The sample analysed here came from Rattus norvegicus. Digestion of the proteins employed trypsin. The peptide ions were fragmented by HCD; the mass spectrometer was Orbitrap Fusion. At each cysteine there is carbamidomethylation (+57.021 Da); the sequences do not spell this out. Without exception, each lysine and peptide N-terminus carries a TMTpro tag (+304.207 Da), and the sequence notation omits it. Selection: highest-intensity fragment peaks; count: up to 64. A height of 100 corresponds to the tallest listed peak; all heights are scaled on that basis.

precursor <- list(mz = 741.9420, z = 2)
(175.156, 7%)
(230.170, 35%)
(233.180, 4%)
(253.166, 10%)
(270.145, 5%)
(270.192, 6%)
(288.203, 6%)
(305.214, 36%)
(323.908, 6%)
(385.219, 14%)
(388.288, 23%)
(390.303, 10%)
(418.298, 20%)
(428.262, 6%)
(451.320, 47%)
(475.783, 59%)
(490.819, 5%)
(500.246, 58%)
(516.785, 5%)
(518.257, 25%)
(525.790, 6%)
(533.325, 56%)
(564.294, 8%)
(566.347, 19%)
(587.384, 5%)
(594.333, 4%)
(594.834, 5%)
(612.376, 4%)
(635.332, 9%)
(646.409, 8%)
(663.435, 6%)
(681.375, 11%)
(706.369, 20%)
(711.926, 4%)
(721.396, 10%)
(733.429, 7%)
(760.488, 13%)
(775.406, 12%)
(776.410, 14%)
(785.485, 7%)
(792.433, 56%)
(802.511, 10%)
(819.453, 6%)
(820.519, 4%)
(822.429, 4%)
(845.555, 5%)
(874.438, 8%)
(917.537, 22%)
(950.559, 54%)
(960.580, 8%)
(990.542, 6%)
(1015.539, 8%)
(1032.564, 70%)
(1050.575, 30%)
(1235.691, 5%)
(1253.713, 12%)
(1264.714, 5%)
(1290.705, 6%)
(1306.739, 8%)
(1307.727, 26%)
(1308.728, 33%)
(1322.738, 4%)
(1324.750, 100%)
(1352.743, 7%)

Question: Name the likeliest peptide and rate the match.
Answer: LDLRDDK
Confidence in the match: very high
Close rivals: none

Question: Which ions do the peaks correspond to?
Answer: 305.214 is whole tag, 385.219 is internal-DLR, 390.303 is a1, 418.298 is b1, 451.320 is y1, 475.783 is y5++, 500.246 is internal-DLRD, 516.785 is b6++, 533.325 is b2, 566.347 is y2, 646.409 is b3, 681.375 is y3, 733.429 is precursor-NH3++, 785.485 is b4-NH3, 802.511 is b4, 917.537 is b5, 950.559 is y5, 1015.539 is b6-NH3, 1032.564 is b6

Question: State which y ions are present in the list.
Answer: y1, y2, y3 and y5.